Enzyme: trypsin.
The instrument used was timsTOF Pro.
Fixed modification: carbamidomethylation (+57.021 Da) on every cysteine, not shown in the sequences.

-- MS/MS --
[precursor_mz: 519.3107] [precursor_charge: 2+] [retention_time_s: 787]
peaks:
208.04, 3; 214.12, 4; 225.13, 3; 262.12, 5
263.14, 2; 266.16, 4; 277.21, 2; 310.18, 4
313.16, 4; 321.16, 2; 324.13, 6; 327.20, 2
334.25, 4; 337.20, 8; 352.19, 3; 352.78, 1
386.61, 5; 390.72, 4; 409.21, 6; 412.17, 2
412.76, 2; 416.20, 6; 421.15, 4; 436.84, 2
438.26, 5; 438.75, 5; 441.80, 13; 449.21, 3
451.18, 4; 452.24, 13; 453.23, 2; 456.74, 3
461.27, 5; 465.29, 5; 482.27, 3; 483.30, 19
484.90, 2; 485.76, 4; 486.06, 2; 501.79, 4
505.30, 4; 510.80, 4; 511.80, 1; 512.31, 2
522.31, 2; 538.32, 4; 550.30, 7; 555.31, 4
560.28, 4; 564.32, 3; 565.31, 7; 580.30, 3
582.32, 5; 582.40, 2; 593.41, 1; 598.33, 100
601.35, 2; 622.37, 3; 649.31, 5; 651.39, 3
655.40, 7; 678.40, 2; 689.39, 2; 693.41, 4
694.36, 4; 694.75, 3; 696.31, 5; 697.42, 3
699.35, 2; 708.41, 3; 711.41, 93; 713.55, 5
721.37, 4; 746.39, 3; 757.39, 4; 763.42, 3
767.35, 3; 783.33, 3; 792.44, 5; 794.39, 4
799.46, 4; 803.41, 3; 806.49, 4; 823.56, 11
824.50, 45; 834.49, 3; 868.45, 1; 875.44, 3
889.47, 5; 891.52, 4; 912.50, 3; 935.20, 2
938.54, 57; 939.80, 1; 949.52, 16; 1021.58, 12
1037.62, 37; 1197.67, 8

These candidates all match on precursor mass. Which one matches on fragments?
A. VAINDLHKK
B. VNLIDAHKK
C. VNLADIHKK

Choice B, VNLIDAHKK. The b and y ion matches total 2 for A, 10 for B and 7 for C.

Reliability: secure
Peak identities: b2 214.12 | int(HK) 266.16 | b3-NH3 310.18 | b3 327.20 | y7^2 412.76 | y8-NH3^2 461.27 | y4-H2O 465.29 | y4 483.30 | parent-NH3^2 510.80 | b5 555.31 | y5 598.33 | y6-H2O 693.41 | y6 711.41 | b7-NH3 746.39 | b7 763.42 | y7-H2O 806.49 | y7 824.50 | y8 938.54